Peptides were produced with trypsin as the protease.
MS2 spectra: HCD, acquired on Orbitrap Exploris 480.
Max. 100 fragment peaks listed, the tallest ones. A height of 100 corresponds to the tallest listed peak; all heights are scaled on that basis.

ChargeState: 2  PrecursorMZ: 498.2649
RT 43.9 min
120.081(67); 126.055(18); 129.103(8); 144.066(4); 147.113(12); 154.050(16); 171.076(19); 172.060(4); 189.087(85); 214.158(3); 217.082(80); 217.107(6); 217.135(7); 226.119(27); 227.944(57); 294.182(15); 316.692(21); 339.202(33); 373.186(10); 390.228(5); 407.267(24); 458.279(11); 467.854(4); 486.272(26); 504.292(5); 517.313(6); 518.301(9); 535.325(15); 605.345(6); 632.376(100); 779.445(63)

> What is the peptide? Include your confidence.
SEFPQLFK
Posterior probability: 99%

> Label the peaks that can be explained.
120.081 (imm. F), 129.103 (y1-H2O), 147.113 (y1), 189.087 (a2), 217.082 (b2), 226.119 (int. PQ), 294.182 (y2), 316.692 (y5^2), 339.202 (int. PQL), 373.186 (int. FPQ), 390.228 (y6^2), 407.267 (y3), 486.272 (int. FPQL), 517.313 (y4-H2O), 518.301 (y4-NH3), 535.325 (y4), 632.376 (y5), 779.445 (y6)

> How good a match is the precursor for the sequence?
Theory gives m/z 498.2635; the error is then +2.9 ppm.

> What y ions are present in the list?
y1, y2, y3, y4, y5 and y6.